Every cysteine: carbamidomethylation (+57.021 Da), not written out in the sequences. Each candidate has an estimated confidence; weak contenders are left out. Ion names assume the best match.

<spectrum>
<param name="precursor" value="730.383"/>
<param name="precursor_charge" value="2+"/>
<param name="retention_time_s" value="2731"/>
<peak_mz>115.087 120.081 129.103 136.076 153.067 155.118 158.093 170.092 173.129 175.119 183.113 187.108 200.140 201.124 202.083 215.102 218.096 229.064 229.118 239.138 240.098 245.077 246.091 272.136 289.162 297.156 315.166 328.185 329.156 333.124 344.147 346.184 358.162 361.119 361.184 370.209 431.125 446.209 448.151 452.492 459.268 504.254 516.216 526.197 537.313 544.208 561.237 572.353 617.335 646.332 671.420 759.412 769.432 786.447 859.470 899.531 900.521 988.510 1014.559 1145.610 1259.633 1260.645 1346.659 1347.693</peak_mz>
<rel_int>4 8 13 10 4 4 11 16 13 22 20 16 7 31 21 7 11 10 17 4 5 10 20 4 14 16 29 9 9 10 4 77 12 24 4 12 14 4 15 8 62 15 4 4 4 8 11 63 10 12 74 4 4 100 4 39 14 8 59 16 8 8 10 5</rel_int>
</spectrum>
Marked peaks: y1-NH3 158.09; a2 173.13; y1 175.12; b2-H2O 183.11; int DV-CO 187.11; b2 201.12; int SN 202.08; int DV 215.10; int NM-CO 218.10; int DI 229.12; int NM 246.09; y3-NH3 272.14; y3 289.16; b3-H2O 297.16; b3 315.17; int IDV 328.19; y4-NH3 329.16; int SNM 333.12; int DID 344.15; y4 346.18; int NMD 361.12; b4 446.21; int SNMD 448.15; y5 459.27; b5-NH3 544.21; b5 561.24; y6 572.35; y7 671.42; y8 786.45; y9 899.53; y10 1014.56; y12 1259.63; y12+i 1260.65
Leading candidate: ISNMDIDVILGGGR
Match probability: 99%
Modified residues: none | Elemental formula: C61H106N18O21S | Backbone bonds with an ion: 11 of 13 | Precursor neutral mass: 1458.751 Da | Order not shown by the fragments: I1-S2

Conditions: Species: Homo sapiens. MS/MS fragmentation: HCD.